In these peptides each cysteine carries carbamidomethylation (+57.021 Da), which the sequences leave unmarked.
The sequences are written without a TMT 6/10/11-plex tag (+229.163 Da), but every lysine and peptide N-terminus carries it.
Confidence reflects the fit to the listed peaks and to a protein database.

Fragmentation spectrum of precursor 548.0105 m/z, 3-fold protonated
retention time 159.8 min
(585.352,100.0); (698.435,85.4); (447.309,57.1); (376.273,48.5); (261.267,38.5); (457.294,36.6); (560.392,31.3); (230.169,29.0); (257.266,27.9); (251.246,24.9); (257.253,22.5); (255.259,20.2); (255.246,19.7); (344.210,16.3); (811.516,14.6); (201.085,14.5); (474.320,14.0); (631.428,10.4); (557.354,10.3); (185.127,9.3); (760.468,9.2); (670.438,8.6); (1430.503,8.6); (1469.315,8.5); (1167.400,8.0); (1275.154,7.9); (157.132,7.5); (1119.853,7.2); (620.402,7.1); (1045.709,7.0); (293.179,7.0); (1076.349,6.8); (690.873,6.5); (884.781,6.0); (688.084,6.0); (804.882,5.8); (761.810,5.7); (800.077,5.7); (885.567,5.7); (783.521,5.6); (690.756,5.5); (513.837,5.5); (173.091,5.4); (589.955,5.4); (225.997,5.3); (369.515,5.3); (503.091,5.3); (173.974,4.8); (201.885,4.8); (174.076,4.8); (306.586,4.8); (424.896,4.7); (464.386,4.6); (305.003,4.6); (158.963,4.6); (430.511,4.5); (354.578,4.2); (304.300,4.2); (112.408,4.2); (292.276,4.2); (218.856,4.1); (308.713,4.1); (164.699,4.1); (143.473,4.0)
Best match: NIQILAEALAK - high, 99%
Mods: only the fixed ones
Bonds covered: 10 of 10
Species: Mytilus galloprovincialis
Measured neutral mass: 1641.010 Da
Order not shown by the fragments: none
What each peak is:
157.132,internal LA-CO
173.091,internal AE-CO
185.127,internal LA
201.085,internal AE
230.169,whole tag
344.210,b(1)
376.273,y(1)
447.309,y(2)
457.294,b(2)
557.354,a(3)
560.392,y(3)
585.352,b(3)
631.428,y(4)
670.438,a(4)
698.435,b(4)
760.468,y(5)
783.521,a(5)
811.516,b(5)

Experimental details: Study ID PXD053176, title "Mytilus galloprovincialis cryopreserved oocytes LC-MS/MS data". Taxonomy: Mytilus galloprovincialis. Conditions of this sample: material: oocytes; multiplexed conditions: seawater control, DMSO 1.5 M, ethylene glycol 1.5 M, each cryoprotectant with flash freezing or monitored slow freezing; fraction: 7. Digestion enzyme: trypsin. Spectra were acquired on LTQ Orbitrap Elite.